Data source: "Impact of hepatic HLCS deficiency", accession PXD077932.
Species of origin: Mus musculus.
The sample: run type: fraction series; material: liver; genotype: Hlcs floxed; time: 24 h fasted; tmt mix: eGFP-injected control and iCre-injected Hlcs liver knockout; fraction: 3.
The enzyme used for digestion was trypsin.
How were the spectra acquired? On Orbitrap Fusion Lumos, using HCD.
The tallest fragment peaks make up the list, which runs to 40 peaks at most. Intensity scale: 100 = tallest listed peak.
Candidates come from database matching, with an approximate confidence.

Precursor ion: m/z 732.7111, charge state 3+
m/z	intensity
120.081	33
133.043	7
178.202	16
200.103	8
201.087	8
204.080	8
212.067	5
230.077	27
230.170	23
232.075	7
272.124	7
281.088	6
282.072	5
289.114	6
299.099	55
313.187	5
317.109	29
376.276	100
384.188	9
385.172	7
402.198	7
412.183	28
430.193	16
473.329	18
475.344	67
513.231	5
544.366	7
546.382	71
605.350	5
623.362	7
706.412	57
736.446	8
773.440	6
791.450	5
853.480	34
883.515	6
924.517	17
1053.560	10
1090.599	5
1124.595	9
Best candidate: DNSIIAQATSAAEAFC[Carbamidomethyl]AVK[TMT6plex], very high, 99%
Mods: carbamidomethylation on C16 and a TMT 6/10/11-plex tag on K19
Chemical formula: C91[13C]4H155N24[15N]O32S
Calculated monoisotopic mass: 2195.1095 Da
Precursor mass error: +0.9 ppm
Explained intensity: 85%
Bond coverage: 11 of 18
Order not shown by the fragments: D1-N2, I5-A11
Fragment ions:
m/z 376.276: y1
m/z 475.344: y2
m/z 546.382: y3
m/z 706.412: y4
m/z 853.480: y5
m/z 924.517: y6
m/z 1053.560: y7
m/z 1124.595: y8
m/z 230.077: b2
m/z 317.109: b3
m/z 430.193: b4
m/z 212.067: b2-H2O
m/z 299.099: b3-H2O
m/z 412.183: b4-H2O
m/z 289.114: a3
m/z 402.198: a4
m/z 200.103: internal AQ
m/z 201.087: internal AE
m/z 204.080: internal C[Carbamidomethyl]A-CO
m/z 232.075: internal C[Carbamidomethyl]A
m/z 272.124: internal AAE
m/z 313.187: internal IAQ
m/z 120.081: F immonium
m/z 133.043: C(cam) immonium
m/z 230.170: cleaved tag